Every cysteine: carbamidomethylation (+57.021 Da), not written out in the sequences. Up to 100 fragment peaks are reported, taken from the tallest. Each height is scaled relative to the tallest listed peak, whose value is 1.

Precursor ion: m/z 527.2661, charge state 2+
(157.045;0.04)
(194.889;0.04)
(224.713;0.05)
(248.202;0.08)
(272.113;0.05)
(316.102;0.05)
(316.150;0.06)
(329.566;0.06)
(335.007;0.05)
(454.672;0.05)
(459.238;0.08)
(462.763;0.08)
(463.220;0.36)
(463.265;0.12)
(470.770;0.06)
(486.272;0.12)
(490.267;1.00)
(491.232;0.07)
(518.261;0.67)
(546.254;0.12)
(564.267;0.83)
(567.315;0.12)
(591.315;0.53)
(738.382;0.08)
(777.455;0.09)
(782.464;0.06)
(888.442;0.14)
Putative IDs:
1. SDIFTPNLF	high
Chemical formula: C50H72N10O15
Theoretical neutral mass: 1052.5179 Da
Explained intensity: 75%
Source protein: Protein map (map, Q99QS1)
Neutral mass: 1052.518 Da
Residues the ladder does not order: S1-I3, P6-L8
Ion assignments:
316.150,b3
463.220,b4
490.267,y4
518.261,parent-H2O 2+
546.254,b5-H2O
564.267,b5
591.315,y5
738.382,y6
888.442,b8

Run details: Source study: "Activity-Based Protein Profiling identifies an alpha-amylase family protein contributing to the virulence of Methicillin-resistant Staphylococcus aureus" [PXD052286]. Organism(s): Staphylococcus aureus. Sample conditions: strain: USA300 JE2; material: cells; medium: tryptic soy agar with 100 mM MgCl2; time: 24 h growth; extract: streptavidin enrichment of probe-labelled proteins. Cleavage enzyme: trypsin. Mass spectrometer: LTQ Orbitrap. Fragmentation method: CID.